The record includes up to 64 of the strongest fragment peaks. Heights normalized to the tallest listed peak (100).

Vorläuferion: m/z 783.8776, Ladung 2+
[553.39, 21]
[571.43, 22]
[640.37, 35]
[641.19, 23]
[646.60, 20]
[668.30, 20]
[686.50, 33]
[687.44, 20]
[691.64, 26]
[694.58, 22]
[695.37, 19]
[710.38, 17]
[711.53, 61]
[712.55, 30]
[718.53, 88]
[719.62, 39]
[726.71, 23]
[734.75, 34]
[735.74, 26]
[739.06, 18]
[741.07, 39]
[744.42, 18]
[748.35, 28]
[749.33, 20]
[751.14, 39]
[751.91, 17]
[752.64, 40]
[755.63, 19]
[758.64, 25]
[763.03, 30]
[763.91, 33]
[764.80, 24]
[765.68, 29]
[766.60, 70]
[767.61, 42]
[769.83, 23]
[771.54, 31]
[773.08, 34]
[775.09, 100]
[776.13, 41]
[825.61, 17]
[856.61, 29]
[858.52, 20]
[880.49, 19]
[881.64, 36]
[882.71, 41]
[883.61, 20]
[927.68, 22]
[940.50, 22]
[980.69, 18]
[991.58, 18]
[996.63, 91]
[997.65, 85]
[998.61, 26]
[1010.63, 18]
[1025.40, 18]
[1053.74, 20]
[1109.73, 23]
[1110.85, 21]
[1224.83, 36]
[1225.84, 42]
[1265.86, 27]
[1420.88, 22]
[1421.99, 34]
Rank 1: VSGVDIDVAAM[Oxidation]M[Oxidation]AQK
Confidence: high, 99%
Modifications: oxidation on M11 and oxidation on M12
Monoisotopic mass: 1565.7429 Da
Explained intensity: 29%
Cleavages seen: 8 of 14
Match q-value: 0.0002
Precursor neutral mass: 1565.741 Da
Fragment matches: [(553.39, "b6-H2O"), (571.43, "b6"), (640.37, "y5"), (686.50, "b7"), (711.53, "y6"), (712.55, "y6 isotope"), (734.75, "y14++"), (775.09, "precursor-H2O++"), (856.61, "b9"), (881.64, "y8"), (927.68, "b10"), (996.63, "y9"), (1109.73, "y10"), (1224.83, "y11"), (1420.88, "b14")]

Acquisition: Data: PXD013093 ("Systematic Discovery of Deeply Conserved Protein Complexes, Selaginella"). Derived from Selaginella moellendorffii. Conditions of this sample: run type: fraction series; material: green tissue; extract: native protein extract, size exclusion chromatography; fraction: SEC fraction 05. The digesting enzyme was trypsin. Measurements were performed with Orbitrap Fusion Lumos as the instrument. Fragments were measured at unit resolution, so match them within 0.5 m/z.